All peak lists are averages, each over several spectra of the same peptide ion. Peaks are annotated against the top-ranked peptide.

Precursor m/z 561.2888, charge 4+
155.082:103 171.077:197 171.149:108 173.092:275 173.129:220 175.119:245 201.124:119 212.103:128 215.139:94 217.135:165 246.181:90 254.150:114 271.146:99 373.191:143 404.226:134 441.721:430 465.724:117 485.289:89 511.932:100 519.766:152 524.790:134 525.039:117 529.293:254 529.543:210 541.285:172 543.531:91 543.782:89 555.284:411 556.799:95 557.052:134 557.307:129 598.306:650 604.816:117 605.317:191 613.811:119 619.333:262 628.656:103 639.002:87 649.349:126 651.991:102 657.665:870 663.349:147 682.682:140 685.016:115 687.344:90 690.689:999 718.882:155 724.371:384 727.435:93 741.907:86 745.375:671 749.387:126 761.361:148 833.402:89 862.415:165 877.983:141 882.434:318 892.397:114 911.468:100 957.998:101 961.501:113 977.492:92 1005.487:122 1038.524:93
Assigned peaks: 155.082 = b2-H2O; 173.092 = b2; 173.129 = int(TV-CO); 175.119 = y1; 201.124 = int(TV); 254.150 = b3-H2O; 271.146 = y4++; 373.191 = y6++; 404.226 = y3; 441.721 = y7++; 519.766 = y9++; 541.285 = y4; 543.531 = y19++++; 543.782 = y19++++ isotope; 555.284 = y10++; 598.306 = y5; 619.333 = y11++; 628.656 = y16+++; 657.665 = y17+++; 690.689 = y18+++; 724.371 = y19+++; 745.375 = y6; 749.387 = b14++; 761.361 = b7; 882.434 = y7; 892.397 = b8; 977.492 = a9; 1005.487 = b9; 1038.524 = y9
Likeliest peptide: ATVSMRDMLKAGVHFGHQTR (99%)
Calculated monoisotopic mass: 2241.1259 Da
Bonds covered: 15 of 19

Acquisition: Species sampled: Escherichia coli. Peptide fragmentation: HCD.